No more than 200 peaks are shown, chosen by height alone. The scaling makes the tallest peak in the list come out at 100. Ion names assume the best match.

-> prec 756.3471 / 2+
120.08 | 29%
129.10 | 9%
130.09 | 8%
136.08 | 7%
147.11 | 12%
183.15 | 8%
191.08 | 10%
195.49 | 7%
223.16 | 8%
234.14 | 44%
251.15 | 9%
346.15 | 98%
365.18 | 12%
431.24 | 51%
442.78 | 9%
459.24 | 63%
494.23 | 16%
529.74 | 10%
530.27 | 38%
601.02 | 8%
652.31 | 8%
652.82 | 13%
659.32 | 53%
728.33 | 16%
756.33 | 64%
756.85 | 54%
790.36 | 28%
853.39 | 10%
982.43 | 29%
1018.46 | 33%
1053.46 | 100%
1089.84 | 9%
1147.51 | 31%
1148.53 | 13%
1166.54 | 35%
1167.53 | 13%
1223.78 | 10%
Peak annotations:
m/z 147.11: y1 +K
m/z 234.14: y2 +S
m/z 365.18: y3 +M
m/z 494.23: y4 +E
m/z 853.39: y7 +MLD
m/z 982.43: y8 +E
m/z 1053.46: y9 +A
m/z 1166.54: y10 +L
m/z 652.31: y11 2+ +H
m/z 346.15: b3 +[Gln->pyro-Glu]-QPH
m/z 459.24: b4 +L
m/z 530.27: b5 +A
m/z 659.32: b6 +E
m/z 790.36: b7 +M
m/z 1018.46: b9 +LD
m/z 1147.51: b10 +E
m/z 129.10: y1-H2O
m/z 130.09: y1-NH3
m/z 1148.53: y10-H2O
m/z 191.08: b2-H2O
m/z 431.24: a4
m/z 223.16: int(HL-CO)
m/z 251.15: int(HL)
Match: [Gln->pyro-Glu]-QPHLAEMLDEMSK - confident
PTMs: cyclisation to pyroglutamate on the N-terminus | Chemical formula: C64H102N16O22S2 | Precursor mass error: +0.0 ppm | Matched intensity: 74% | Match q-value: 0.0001 | Measured neutral mass: 1510.680 Da | Order not shown by the fragments: Q1-P2, L8-D9

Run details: The study's record names Spodoptera frugiperda and Trichoplusia ni. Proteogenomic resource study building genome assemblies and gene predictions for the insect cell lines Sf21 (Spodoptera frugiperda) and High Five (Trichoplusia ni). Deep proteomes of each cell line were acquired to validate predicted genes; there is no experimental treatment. The sample: strain: High Five; material: cells; extract: tryptic peptides, high pH reversed-phase prefractionated; method: MaxQuant Andromeda peak list, HCD FTMS. Protein cleavage by trypsin. Fragment peaks have been charge-reduced to 1+ wherever their charge could be determined.